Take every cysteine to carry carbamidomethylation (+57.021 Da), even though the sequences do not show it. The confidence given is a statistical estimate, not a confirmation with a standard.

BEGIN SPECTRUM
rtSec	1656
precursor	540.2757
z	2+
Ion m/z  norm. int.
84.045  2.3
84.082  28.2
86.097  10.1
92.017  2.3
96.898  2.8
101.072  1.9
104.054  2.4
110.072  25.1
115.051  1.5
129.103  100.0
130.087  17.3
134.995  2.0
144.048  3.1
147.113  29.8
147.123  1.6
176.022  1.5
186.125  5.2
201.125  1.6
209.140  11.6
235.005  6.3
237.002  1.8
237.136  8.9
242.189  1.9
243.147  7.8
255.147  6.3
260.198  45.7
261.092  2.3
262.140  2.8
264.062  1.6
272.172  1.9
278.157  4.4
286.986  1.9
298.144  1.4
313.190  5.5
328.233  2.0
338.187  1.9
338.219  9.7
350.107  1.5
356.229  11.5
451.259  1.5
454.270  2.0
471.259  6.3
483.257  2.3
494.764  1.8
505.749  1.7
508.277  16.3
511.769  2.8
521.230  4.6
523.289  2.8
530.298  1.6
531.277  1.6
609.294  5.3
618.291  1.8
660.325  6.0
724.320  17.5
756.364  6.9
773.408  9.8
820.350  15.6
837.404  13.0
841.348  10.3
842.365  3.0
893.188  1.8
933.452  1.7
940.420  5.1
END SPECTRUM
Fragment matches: y1-H2O (129.103); y2 (260.198); y1 (147.113); imm. K-NH3 (84.082); y6 (724.320); y1-NH3 (130.087); precursor-CH4SO^2 (508.277); b8 (820.350); y7 (837.404); b4 (356.229); imm. L/I (86.097); y7-CH4SO (773.408); b4-H2O (338.219); b3 (243.147); b5 (471.259); y6-CH4SO (660.325); y5 (609.294); y9^2 (511.769); imm. M (104.054); y8^2 (483.257); a4 (328.233); y2-H2O (242.189); b6 (618.291); b9 (933.452); precursor-H2O^2 (531.277); b2 (115.051)
Candidate: GGKLDM(+15.99)SDLK, probability 99%
Elemental formula: C44H78N12O17S
Precursor error: +3.7 ppm
Share of listed intensity explained: 71%
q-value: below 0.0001
Neutral mass: 1078.537 Da
Stretches of unproven order: S7-D8

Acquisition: The sample under study is from Mus musculus. Conditions of this sample: material: primary hepatocytes; genotype: liver-specific Cluh knockout. The proteins underwent trypsin digestion. The instrument in this experiment was Q Exactive; ions were fragmented by HCD.